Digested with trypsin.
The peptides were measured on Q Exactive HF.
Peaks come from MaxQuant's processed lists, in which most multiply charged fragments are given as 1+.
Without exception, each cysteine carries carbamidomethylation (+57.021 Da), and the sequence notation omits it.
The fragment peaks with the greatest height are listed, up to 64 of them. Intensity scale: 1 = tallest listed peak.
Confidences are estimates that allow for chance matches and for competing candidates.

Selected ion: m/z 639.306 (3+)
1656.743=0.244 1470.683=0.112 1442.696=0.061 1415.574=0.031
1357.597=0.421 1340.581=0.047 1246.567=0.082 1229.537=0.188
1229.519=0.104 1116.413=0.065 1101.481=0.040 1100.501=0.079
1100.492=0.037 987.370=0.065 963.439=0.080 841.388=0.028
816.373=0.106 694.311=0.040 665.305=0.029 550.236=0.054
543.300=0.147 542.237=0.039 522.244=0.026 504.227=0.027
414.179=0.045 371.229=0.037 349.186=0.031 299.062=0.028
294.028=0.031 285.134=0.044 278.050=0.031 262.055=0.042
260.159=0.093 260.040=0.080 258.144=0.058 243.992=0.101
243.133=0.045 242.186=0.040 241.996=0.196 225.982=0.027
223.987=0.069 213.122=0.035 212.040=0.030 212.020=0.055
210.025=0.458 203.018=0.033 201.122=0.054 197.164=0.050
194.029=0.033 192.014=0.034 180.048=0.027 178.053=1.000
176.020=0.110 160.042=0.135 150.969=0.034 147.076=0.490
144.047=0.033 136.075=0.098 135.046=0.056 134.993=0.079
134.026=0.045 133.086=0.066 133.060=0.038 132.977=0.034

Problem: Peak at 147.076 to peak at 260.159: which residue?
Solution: The two peaks differ by 113.083; this matches leucine or isoleucine (L/I), residue mass 113.084.

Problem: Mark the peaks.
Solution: y1 at 147.08, y2 at 260.16, b2 at 242.19, b3 at 371.23, b8 at 816.37, b9 at 963.44, b10 at 1100.50, b11 at 1229.54, b12 at 1357.60, b13 at 1470.68, b15 at 1656.74, y2-NH3 at 243.13, b10-NH3 2+ at 542.24, b12-NH3 at 1340.58, a13 at 1442.70, internal-FHE at 414.18

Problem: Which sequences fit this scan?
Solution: KLEGDASDFHEQIADLQ 99%